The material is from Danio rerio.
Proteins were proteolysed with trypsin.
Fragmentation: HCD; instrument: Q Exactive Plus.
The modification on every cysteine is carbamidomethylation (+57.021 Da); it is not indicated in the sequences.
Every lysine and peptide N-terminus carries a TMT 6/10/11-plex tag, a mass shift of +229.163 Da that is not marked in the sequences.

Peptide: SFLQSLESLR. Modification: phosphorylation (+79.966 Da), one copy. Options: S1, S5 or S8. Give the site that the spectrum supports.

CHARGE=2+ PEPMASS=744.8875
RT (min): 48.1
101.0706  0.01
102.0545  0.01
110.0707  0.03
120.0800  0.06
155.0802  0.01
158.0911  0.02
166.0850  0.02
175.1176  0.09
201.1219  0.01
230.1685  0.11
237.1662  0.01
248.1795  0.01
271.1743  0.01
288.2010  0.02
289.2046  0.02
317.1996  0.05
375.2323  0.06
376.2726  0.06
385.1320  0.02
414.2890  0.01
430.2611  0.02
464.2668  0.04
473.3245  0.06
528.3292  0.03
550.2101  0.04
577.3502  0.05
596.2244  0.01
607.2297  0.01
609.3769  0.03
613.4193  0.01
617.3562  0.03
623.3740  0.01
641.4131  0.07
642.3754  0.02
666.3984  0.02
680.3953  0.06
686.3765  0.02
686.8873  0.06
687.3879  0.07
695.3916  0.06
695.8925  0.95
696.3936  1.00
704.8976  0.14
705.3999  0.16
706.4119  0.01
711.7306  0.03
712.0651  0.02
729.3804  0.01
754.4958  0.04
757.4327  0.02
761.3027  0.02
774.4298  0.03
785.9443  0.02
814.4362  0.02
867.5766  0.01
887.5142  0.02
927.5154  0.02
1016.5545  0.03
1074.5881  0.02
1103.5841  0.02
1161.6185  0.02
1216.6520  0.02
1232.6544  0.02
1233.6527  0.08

Agreement with y3 at 375.2323 and y5 at 617.3562 is found for S5 but not for S8. Localization to S5 is in line with b1 at 317.1996 and b3 at 577.3502; localization to S1 is not. Result: site S5, SFLQS(ph)LESLR.

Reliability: 0.99
Fragment assignments: 101.0706 is imm Q | 102.0545 is imm E | 120.0800 is imm F | 158.0911 is y1-NH3 | 175.1176 is y1 | 201.1219 is int(SL) | 230.1685 is cleaved tag | 271.1743 is y2-NH3 | 288.2010 is y2 | 289.2046 is a1 | 317.1996 is b1 | 375.2323 is y3 | 464.2668 is b2 | 577.3502 is b3 | 617.3562 is y5 | 686.3765 is y6-H3PO4 | 695.8925 is p-H3PO4++ | 696.3936 is p-H3PO4++ iso1 | 774.4298 is b5-H3PO4 | 814.4362 is y7-H3PO4 | 887.5142 is b6-H3PO4 | 927.5154 is y8-H3PO4 | 1016.5545 is b7-H3PO4 | 1074.5881 is y9-H3PO4 | 1103.5841 is b8-H3PO4